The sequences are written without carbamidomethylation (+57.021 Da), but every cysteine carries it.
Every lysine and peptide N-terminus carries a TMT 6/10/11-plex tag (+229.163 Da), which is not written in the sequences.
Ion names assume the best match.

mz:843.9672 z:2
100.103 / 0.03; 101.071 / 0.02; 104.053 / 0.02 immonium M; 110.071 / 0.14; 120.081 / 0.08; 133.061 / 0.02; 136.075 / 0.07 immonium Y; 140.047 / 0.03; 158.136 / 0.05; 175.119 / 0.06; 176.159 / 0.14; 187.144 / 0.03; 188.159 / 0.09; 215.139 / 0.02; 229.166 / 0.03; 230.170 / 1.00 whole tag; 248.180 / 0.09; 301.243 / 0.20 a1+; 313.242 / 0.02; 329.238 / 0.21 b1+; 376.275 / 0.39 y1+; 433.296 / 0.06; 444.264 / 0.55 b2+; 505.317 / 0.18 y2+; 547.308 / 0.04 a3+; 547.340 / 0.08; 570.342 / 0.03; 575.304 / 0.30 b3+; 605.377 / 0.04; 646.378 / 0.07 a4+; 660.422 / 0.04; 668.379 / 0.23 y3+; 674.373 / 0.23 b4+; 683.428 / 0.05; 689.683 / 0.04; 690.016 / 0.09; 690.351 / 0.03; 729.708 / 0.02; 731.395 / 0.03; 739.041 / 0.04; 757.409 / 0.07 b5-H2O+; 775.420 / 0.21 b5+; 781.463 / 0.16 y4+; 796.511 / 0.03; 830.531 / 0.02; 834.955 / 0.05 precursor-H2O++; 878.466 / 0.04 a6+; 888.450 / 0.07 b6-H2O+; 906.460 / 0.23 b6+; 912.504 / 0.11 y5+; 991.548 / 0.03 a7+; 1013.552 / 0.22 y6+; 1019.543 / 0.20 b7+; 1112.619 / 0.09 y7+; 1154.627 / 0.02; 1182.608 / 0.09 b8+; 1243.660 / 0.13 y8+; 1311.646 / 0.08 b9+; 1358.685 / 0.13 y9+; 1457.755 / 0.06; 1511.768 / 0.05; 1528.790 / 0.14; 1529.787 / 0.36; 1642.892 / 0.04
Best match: VDMVTMLYEK, 0.99
Monoisotopic mass: 1685.9138 Da | Precursor mass error: +3.6 ppm | Cleavages seen: 9 of 9 | From protein: Bifunctional lysine-specific demethylase and histidyl-hydroxylase (NEMVEDRAFT_v1g187706, A7SAW1) | Position in protein: 202-211 | Neutral mass: 1685.920 Da | Stretches of unproven order: none

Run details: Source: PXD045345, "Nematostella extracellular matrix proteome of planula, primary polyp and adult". Organism of origin: Nematostella vectensis. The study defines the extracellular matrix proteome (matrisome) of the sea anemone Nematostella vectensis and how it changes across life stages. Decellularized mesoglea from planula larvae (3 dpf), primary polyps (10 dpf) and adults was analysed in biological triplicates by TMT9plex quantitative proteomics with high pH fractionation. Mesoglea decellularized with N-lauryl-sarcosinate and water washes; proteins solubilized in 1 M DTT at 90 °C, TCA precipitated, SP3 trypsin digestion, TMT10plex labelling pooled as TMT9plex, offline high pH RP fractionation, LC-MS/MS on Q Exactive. The peptides result from digestion with trypsin. The measurements were made on Q Exactive.